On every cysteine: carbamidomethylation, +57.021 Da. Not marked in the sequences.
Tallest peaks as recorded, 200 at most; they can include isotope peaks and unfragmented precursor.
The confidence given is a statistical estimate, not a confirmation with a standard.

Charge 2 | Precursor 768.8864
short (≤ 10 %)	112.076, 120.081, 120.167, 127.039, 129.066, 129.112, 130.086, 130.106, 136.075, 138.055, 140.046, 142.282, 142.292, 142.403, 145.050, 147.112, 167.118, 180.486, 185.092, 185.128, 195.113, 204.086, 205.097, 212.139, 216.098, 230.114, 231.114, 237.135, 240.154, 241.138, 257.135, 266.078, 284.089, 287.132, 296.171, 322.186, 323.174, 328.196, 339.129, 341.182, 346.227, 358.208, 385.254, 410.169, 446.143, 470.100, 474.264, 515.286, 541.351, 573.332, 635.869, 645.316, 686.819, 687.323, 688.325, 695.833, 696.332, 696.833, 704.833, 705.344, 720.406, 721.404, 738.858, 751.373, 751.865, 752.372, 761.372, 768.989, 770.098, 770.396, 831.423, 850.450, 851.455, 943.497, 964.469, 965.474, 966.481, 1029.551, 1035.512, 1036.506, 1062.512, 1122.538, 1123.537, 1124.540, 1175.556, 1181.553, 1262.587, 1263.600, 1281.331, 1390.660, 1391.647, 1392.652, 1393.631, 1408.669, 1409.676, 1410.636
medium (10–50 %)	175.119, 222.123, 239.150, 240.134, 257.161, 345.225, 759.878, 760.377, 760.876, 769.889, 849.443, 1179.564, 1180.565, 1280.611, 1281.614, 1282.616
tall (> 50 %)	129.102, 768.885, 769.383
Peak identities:
mz,ion
175.119,y1 +R
345.225,y3 +GL
474.264,y4 +E
573.332,y5 +V
720.406,y6 +F
849.443,y7 +E
964.469,y8 +D
1035.512,y9 +A
1122.538,y10 +S
1179.564,y11 +G
1280.611,y12 +T
1408.669,y13 +Q
704.833,y13++
257.161,b2 +KQ
358.208,b3 +T
688.325,b7
328.196,y3-NH3
831.423,y7-H2O
1262.587,y12-H2O
1390.660,y13-H2O
1391.647,y13-NH3
695.833,y13-H2O++
239.150,b2-H2O
240.134,b2-NH3
341.182,b3-NH3
759.878,p-H2O++
760.377,p-NH3++
768.885,p++
216.098,int GSA
230.114,int QT
120.081,F immonium
129.112,R immonium
240.154,b2-H2O iso1
241.138,b2-NH3 iso1
346.227,y3 iso1
696.332,y13-H2O++ iso1
696.833,y13-H2O++ iso2
721.404,y6 iso1
760.876,p-NH3++ iso1
761.372,p-NH3++ iso2
769.383,p++ iso1
769.889,p++ iso2
770.396,p++ iso3
850.450,y7 iso1
851.455,y7 iso2
965.474,y8 iso1
966.481,y8 iso2
1036.506,y9 iso1
1123.537,y10 iso1
1124.540,y10 iso2
1180.565,y11 iso1
1263.600,y12-H2O iso1
1281.614,y12 iso1
1282.616,y12 iso2
1392.652,y13-NH3 iso1
1409.676,y13 iso1
Best hit: KQTGSADEFVEGLR - very high, 99%
Modified residues: none
Theoretical neutral mass: 1535.7580 Da
Precursor mass error: +0.2 ppm

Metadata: Derived from Nematostella vectensis. Protease for the digest: trypsin. Precursors were fragmented using HCD; instrument: Q Exactive.